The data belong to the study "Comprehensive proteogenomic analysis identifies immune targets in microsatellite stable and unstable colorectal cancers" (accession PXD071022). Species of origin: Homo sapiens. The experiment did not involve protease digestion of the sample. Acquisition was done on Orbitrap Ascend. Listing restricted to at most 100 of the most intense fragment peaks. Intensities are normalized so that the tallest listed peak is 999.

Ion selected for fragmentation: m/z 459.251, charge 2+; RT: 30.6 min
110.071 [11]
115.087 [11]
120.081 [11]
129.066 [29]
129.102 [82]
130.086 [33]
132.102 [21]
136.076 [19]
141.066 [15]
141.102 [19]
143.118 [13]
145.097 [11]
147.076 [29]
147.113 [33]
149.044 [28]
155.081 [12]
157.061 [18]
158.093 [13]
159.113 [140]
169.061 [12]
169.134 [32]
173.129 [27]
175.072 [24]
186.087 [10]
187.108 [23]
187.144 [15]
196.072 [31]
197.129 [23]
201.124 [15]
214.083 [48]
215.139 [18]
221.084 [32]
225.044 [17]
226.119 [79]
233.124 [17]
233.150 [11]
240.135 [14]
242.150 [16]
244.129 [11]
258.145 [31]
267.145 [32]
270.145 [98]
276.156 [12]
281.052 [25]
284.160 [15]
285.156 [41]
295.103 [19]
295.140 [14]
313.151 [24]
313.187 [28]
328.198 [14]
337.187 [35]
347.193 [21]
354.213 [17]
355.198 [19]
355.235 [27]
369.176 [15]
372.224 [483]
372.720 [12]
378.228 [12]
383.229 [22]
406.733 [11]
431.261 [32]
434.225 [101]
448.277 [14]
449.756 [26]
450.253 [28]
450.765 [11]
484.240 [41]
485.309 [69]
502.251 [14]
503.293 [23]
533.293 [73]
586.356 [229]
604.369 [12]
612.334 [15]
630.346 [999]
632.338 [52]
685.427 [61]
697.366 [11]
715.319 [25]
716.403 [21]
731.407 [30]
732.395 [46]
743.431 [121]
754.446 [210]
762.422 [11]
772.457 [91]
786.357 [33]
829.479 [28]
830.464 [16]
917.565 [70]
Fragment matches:
y1 +K: 147.113
y2 +E: 276.156
y3 +A: 347.193
y4 +S: 434.225
y5 +V: 533.293
y6 +P: 630.346
y7 +L: 743.431
y8 +S: 830.464
b2 +SS: 175.072
y1-H2O: 129.102
y1-NH3: 130.086
y2-H2O: 258.145
y6-H2O: 612.334
y8-H2O++: 406.733
b2-H2O: 157.061
b3-H2O: 270.145
a2: 147.076
int. VS-CO: 159.113
int. PV-CO: 169.134
int. SL-CO: 173.129
int. VS: 187.108
int. PV: 197.129
int. SL: 201.124
int. PVS: 284.160
int. PVSA: 355.198
int. PVSAE: 484.240
Candidate sequences: {"SSLPVSAEK": 0.99}
Modified residues: none; Calculated monoisotopic mass: 916.4866 Da; Matched intensity: 45%; Bonds covered: 8 of 8; Protein match: Kinesin-like protein KIF16B (KIF16B, Q96L93); Position in protein: 1099-1107; Order not fixed by the main ion series: none